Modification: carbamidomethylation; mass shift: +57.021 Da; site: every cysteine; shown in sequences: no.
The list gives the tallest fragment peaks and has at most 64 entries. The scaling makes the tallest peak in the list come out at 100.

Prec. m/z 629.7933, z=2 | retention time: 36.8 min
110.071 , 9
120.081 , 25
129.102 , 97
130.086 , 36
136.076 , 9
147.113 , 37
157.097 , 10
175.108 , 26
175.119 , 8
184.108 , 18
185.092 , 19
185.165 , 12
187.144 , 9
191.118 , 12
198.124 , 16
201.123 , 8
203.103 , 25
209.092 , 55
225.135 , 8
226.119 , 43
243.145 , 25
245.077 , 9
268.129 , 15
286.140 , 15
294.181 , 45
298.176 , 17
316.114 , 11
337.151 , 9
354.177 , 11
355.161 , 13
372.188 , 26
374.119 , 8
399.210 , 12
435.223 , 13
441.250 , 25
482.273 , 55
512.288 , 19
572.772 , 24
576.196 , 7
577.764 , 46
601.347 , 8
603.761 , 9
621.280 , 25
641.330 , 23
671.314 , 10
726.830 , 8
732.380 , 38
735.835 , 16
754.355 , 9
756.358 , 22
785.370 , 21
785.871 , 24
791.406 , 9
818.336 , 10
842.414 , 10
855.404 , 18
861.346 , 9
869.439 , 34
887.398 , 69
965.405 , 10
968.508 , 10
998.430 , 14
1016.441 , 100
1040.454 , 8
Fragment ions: 1016.441 = y8+ | 129.102 = y1-H2O+ | 887.398 = y7+ | 294.181 = y2+ | 226.119 = b2-NH3+ | 147.113 = y1+ | 130.086 = y1-NH3+ | 372.188 = b3+ | 120.081 = F immonium | 621.280 = p-NH3++ | 243.145 = b2+ | 441.250 = y3+ | 572.772 = y9++ | 641.330 = y5+ | 756.358 = y6+ | 512.288 = y4+ | 998.430 = y8-H2O+ | 355.161 = b3-NH3+ | 354.177 = b3-H2O+ | 316.114 = internal DEA | 965.405 = b8+ | 818.336 = b7+ | 245.077 = internal DE | 225.135 = b2-H2O+
Sequences that fit:
1. NKEMDEAFFK 99%
Chemical formula: C56H83N13O18S
Calculated monoisotopic mass: 1257.5700 Da
Share of listed intensity explained: 52%
Bonds covered: 9 of 9
Taxon: Sulfurospirillum multivorans
Measured neutral mass: 1257.572 Da

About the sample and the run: Species listed for the study: Sulfurospirillum multivorans and Sulfurospirillum cavolei NBRC 109482. Experimental condition: material: cells; extract: crude extract, short SDS gel cleanup. Cleavage enzyme: trypsin. Run on Orbitrap Fusion, fragmented with HCD.